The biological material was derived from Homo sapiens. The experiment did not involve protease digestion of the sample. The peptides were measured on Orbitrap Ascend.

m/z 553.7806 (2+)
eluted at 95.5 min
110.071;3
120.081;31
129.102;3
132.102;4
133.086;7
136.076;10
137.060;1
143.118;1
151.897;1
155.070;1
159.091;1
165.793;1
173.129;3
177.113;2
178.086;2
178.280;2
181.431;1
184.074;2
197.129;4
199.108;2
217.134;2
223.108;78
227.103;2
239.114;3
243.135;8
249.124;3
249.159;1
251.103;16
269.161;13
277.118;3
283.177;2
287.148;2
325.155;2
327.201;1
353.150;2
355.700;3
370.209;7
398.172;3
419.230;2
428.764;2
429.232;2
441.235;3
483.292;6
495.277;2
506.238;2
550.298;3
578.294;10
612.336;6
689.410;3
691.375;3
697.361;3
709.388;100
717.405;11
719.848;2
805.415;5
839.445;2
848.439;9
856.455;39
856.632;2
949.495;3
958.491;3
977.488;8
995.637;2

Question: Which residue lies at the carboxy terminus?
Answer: Leucine or isoleucine [L/I].

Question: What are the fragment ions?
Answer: 709.388 y(6); 223.108 a(2); 856.455 y(7); 120.081 Imm-F; 251.103 b(2); 269.161 y(2); 578.294 internal PEITH; 136.076 Imm-Y; 243.135 internal EI; 370.209 y(3); 612.336 y(5); 483.292 y(4); 132.102 y(1); 239.114 internal TH; 691.375 y(6)-H2O; 110.071 Imm-H; 441.235 internal PEIT; 398.172 b(3); 227.103 internal PE; 199.108 internal PE-CO

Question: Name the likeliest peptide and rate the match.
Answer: SYFPEITHI (confidence 99%)

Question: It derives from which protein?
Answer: Tyrosine-protein kinase JAK1 (JAK1, P23458), residues 367 to 375.

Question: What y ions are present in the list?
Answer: y1, y2, y3, y4, y5, y6 and y7.